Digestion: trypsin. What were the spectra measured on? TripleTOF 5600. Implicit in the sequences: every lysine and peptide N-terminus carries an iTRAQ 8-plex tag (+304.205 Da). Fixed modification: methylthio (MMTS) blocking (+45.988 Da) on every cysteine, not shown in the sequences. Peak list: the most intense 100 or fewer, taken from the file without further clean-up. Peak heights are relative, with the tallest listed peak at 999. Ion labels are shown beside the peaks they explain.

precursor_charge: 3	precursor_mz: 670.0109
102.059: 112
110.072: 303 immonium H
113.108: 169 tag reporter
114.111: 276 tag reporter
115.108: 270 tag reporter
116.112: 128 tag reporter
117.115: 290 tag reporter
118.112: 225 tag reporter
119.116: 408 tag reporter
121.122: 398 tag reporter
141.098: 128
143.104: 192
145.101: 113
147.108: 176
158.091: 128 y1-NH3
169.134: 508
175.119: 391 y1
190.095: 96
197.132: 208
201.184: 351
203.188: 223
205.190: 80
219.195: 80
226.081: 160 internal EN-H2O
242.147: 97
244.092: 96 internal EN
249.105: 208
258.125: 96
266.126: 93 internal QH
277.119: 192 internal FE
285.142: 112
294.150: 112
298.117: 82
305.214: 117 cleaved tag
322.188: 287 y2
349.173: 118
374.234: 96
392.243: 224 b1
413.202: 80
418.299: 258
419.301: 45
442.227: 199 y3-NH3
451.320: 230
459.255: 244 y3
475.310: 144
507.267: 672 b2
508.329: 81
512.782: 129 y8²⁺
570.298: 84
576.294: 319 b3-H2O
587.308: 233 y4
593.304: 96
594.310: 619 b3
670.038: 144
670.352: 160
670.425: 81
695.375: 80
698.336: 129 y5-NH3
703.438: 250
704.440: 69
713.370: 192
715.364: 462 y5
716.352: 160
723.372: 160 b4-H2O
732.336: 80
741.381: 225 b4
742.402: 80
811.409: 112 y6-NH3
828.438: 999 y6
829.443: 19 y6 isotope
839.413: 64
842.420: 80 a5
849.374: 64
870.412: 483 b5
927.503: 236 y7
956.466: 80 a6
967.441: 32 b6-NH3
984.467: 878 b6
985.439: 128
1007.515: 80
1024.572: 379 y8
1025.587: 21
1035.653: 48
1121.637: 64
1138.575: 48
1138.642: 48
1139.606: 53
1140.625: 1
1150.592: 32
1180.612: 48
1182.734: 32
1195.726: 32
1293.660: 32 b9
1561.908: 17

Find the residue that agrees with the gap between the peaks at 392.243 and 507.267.
Here the gap is 115.024, a match for aspartate (D) with its residue mass of 115.027.

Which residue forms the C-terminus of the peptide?
R = arginine.

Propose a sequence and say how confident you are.
SDSFENPVLQQHFR
Confidence: 99%